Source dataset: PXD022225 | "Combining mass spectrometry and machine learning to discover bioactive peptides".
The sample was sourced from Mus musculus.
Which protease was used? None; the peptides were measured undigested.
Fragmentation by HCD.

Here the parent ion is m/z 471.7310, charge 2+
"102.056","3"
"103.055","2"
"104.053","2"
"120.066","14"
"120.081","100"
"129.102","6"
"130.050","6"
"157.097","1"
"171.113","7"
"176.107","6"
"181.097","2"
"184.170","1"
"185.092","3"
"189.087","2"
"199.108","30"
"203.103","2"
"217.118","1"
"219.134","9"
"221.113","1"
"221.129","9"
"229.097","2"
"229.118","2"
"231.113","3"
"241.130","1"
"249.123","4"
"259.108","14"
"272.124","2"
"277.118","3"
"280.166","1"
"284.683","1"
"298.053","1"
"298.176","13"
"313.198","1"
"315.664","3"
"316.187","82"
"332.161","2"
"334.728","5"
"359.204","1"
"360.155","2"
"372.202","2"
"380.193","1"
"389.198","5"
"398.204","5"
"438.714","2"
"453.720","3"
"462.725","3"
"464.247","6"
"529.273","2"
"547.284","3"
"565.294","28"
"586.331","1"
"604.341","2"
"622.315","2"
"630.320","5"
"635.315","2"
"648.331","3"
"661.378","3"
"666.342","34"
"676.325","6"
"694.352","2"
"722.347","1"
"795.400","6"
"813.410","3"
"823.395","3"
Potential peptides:
* [Acetyl]-SFTTRSTT 99%
Modified residues: acetylation on the N-terminus
Chemical formula: C39H63N11O16
Precursor mass error: +2.1 ppm
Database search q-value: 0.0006
From protein: Keratin, type I cytoskeletal 18 (Krt18, P05784)
Position in protein: 2-9
Neutral mass: 941.447 Da
Stretches of unproven order: none
Fragment assignments:
mz,ion
102.056,a1
120.066,y1
120.081,imm. F
130.050,b1
189.087,internal-ST
203.103,y2-H2O
221.113,y2
249.123,a2
259.108,b2-H2O
277.118,b2
359.204,internal-TTR
360.155,b3-H2O
398.204,y7-H2O²⁺
462.725,precursor-H2O²⁺
464.247,y4
547.284,y5-H2O
565.294,y5
635.315,b5
648.331,y6-H2O
666.342,y6
694.352,a6
722.347,b6
795.400,y7-H2O
813.410,y7
823.395,b7